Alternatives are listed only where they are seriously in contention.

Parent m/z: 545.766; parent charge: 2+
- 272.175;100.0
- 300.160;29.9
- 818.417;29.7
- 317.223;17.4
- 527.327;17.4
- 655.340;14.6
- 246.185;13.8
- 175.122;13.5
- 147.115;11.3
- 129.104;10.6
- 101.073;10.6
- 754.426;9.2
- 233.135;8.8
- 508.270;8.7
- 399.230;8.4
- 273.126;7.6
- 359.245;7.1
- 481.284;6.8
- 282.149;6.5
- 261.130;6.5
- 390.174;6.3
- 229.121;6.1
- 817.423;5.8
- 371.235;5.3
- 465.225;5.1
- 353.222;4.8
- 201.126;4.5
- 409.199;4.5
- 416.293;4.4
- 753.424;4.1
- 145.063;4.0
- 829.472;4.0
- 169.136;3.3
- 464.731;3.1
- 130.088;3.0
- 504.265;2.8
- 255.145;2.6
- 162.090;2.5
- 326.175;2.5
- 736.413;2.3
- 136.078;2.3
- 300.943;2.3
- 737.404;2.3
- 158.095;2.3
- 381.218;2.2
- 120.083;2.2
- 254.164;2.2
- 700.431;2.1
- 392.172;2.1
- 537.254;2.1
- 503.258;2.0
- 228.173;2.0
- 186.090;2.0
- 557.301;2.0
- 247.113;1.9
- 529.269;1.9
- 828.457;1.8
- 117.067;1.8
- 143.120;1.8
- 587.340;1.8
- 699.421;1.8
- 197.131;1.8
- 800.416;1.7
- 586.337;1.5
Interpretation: SGQYFVN[Ammonia-loss]HR
Conf.: low
Other possibilities: -
Measured neutral mass: 1089.517 Da
Assigned peaks: 101.07 imm Q | 117.07 a_2 | 120.08 imm F | 136.08 imm Y | 145.06 b_2 | 158.10 y_1-NH3 | 175.12 y_1 | 273.13 b_3 | 392.17 y_3-NH3 | 409.20 y_3 | 465.23 y_7-NH3++ | 508.27 y_4 | 537.25 precursor-NH3++ | 655.34 y_5

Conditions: Recorded for this sample: material: bacterial cells; medium: meat simulation medium; time: exponential growth phase. Proteolysis: trypsin. Fragmentation was carried out by HCD, with Q Exactive HF-X as the instrument.